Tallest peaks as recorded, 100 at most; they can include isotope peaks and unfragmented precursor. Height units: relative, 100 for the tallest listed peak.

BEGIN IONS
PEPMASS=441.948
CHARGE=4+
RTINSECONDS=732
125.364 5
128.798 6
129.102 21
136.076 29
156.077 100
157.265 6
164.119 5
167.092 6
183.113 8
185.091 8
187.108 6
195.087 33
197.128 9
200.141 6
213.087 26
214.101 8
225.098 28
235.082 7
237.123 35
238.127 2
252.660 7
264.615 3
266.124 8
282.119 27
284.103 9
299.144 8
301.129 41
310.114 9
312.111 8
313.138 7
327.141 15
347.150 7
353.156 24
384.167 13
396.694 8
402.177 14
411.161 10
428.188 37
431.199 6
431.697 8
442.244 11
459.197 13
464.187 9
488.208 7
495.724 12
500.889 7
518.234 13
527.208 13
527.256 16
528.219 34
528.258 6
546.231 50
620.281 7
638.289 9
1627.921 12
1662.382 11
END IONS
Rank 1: TYHGSPDQSHQVTGNH
Chance of being right: 99%
Modifications: none | Matched intensity: 77% | Cleavages seen: 9 of 15 | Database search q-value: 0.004 | Species: Homo sapiens | Residues whose order the peaks leave open: T1-Y2, P6-S9, H10-Q11, G14-N15
Peak labels:
  136.08 Y immonium
  156.08 y1
  167.09 internal-HG-CO
  185.09 internal-SP
  195.09 internal-HG
  213.09 internal-PD
  225.10 internal-SH
  237.12 a2
  238.13 internal-HQ-CO
  264.62 b5-H2O²⁺
  266.12 internal-HQ
  282.12 internal-HGS
  301.13 internal-YH
  310.11 y3-NH3
  313.14 b6-H2O²⁺
  327.14 y3
  353.16 internal-QSH
  384.17 b3-H2O
  396.69 y7²⁺
  402.18 b3
  411.16 y4-NH3
  428.19 y4
  431.20 y8-H2O²⁺
  431.70 y8-NH3²⁺
  459.20 b4
  495.72 y9-NH3²⁺
  500.89 y14³⁺
  518.23 a5
  527.26 y5
  528.22 b5-H2O
  528.26 y5 isotope
  546.23 b5
  638.29 y6-NH3

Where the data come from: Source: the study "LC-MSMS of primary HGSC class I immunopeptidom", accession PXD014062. The analysed material came from Homo sapiens. The sample: material: ovarian tumor tissue; clinical group: high-grade serous ovarian carcinoma; extract: MHC class I immunoprecipitated peptides (W6/32). Protease treatment was omitted before the peptides were measured. The measurements were made on Q Exactive HF.